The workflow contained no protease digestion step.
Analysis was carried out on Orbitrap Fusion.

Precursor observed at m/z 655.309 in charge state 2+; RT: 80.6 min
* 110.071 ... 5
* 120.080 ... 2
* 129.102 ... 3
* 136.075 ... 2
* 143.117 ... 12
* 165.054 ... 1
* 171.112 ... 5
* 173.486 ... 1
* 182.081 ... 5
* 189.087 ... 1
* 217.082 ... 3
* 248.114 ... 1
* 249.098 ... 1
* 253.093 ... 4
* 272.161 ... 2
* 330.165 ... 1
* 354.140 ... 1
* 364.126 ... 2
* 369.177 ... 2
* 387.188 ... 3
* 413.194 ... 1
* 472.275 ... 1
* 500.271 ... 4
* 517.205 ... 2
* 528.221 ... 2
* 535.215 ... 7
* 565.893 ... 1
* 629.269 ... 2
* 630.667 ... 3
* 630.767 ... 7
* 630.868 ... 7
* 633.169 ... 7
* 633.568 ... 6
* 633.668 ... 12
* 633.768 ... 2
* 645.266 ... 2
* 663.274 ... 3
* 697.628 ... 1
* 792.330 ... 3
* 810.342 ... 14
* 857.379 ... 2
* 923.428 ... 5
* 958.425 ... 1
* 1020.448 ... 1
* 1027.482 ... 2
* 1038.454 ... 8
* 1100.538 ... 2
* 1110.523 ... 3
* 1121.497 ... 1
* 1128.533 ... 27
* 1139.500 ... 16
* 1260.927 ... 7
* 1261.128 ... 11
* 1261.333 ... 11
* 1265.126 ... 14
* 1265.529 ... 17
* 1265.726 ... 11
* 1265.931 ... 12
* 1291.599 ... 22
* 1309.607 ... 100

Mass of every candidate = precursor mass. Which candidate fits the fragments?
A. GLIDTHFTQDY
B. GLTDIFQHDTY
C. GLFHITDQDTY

The answer is B. The counts of b and y ions that match are 6 for A, 13 for B and 5 for C.

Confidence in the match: 99%
Interpreted peaks: imm H = 110.071; imm F = 120.080; imm Y = 136.075; a2 = 143.117; b2 = 171.112; y1 = 182.081; b3 = 272.161; internal-LTD = 330.165; internal-HDT = 354.140; b4-H2O = 369.177; b4 = 387.188; internal-FQH = 413.194; a5 = 472.275; b5 = 500.271; y4-H2O = 517.205; internal-FQHD = 528.221; y4 = 535.215; y5-H2O = 645.266; y5 = 663.274; y6-H2O = 792.330; y6 = 810.342; y7 = 923.428; y8-H2O = 1020.448; b9 = 1027.482; y8 = 1038.454; a10 = 1100.538; b10-H2O = 1110.523; y9-H2O = 1121.497; b10 = 1128.533; y9 = 1139.500; prec = 1309.607